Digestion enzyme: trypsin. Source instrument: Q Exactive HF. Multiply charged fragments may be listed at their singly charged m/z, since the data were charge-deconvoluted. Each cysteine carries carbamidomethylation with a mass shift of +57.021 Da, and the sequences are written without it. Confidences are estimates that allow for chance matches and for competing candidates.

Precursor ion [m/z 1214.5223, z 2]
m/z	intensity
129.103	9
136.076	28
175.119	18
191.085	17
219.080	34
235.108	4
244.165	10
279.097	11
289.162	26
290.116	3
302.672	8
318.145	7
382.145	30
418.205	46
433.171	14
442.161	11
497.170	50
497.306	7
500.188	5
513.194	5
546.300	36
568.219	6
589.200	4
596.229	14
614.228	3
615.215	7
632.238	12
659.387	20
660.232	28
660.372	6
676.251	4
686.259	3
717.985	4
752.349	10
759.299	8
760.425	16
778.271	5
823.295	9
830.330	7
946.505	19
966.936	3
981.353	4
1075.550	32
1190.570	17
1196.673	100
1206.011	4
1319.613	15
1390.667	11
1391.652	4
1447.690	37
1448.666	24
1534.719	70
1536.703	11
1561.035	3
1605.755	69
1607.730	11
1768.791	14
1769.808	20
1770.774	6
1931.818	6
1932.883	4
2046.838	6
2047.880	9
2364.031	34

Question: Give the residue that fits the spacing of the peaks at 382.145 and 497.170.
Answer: The gap equals 115.025 and corresponds to aspartate (D), which has a residue mass of 115.027.

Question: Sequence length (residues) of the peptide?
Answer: It contains 20 residues.

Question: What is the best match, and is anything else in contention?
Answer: M[Oxidation]AYDYYASGAEDEWTLKENR
Confidence in the match: secure, 99%

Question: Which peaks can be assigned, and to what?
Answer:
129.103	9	unassigned
136.076	28	Imm-Y
175.119	18	y1
191.085	17	a2
219.080	34	b2
235.108	4	AY internal
244.165	10	unassigned
279.097	11	YD internal
289.162	26	y2
290.116	3	unassigned
302.672	8	unassigned
318.145	7	b3-CH4SO
382.145	30	b3
418.205	46	y3
433.171	14	b4-CH4SO
442.161	11	YDY internal
497.170	50	b4
497.306	7	unassigned
500.188	5	unassigned
513.194	5	AYDY internal
546.300	36	y4
568.219	6	unassigned
589.200	4	unassigned
596.229	14	unassigned
614.228	3	unassigned
615.215	7	unassigned
632.238	12	a5
659.387	20	y5
660.232	28	b5
660.372	6	unassigned
676.251	4	unassigned
686.259	3	unassigned
717.985	4	unassigned
752.349	10	unassigned
759.299	8	b6-CH4SO
760.425	16	y6
778.271	5	unassigned
823.295	9	b6
830.330	7	b7-CH4SO
946.505	19	y7
966.936	3	unassigned
981.353	4	b8
1075.550	32	y8
1190.570	17	y9
1196.673	100	unassigned
1206.011	4	parent-NH3++
1319.613	15	y10
1390.667	11	y11
1391.652	4	unassigned
1447.690	37	y12
1448.666	24	unassigned
1534.719	70	y13
1536.703	11	unassigned
1561.035	3	unassigned
1605.755	69	y14
1607.730	11	unassigned
1768.791	14	y15
1769.808	20	y15 isotope
1770.774	6	unassigned
1931.818	6	unassigned
1932.883	4	unassigned
2046.838	6	unassigned
2047.880	9	unassigned
2364.031	34	unassigned

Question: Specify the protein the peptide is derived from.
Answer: (S)-2-hydroxy-acid oxidase (LOC100842068, I1GMI4), residues 21 to 40.

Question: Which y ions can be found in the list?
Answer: y1, y2, y3, y4, y5, y6, y7, y8, y9, y10, y11, y12, y13, y14 and y15.

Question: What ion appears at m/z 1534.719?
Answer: The identity of the m/z 1534.719 peak is y13: the last 13 residues (SGAEDEWTLKENR), charge 1+.